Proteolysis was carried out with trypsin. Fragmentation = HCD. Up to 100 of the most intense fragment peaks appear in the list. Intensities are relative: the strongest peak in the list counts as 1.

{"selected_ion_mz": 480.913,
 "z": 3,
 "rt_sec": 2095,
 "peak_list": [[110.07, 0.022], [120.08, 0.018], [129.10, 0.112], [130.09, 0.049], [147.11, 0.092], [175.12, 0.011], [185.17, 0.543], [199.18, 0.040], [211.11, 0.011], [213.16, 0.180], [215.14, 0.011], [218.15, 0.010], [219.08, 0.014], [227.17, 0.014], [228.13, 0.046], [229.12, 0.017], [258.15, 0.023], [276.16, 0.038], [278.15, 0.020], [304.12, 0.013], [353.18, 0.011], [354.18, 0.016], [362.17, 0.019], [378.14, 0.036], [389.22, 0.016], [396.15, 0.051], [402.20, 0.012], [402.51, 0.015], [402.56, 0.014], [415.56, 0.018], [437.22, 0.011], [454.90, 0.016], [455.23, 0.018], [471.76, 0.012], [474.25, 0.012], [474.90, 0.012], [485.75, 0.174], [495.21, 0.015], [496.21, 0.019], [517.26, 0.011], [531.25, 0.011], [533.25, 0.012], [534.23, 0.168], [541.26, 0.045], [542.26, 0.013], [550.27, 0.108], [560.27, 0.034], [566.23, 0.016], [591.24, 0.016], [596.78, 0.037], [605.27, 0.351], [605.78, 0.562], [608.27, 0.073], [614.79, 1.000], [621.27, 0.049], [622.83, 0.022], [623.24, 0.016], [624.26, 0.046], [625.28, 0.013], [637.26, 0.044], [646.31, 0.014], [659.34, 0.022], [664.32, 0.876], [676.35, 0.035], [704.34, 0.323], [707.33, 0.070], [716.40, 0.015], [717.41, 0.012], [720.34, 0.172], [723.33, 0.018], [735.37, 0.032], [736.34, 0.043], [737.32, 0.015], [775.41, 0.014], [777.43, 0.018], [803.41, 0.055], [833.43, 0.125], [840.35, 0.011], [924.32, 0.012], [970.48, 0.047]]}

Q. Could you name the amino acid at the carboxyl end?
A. That is lysine (K).

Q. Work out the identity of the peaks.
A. 147.11: y1 +K | 276.16: y2 +Q[Deamidated] | 720.34: y6 | 833.43: y7 +L | 970.48: y8 +H | 485.75: y8++ | 550.27: y9++ +E | 614.79: y10++ +E | 664.32: y11++ +V | 213.16: b2 +LV | 129.10: y1-H2O | 130.09: y1-NH3 | 258.15: y2-H2O | 541.26: y9-H2O++ | 605.78: y10-H2O++ | 185.17: a2 | 211.11: internal-VE-H2O | 229.12: internal-VE | 378.14: internal-EEH-H2O | 396.15: internal-EEH | 110.07: Imm-H

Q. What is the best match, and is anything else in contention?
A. LVEEHLDSEIQ[Deamidated]K, probability 99%

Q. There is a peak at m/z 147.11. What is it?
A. The ion y1 accounts for m/z 147.11: the last residue (K), charge 1+.

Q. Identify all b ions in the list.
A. b2.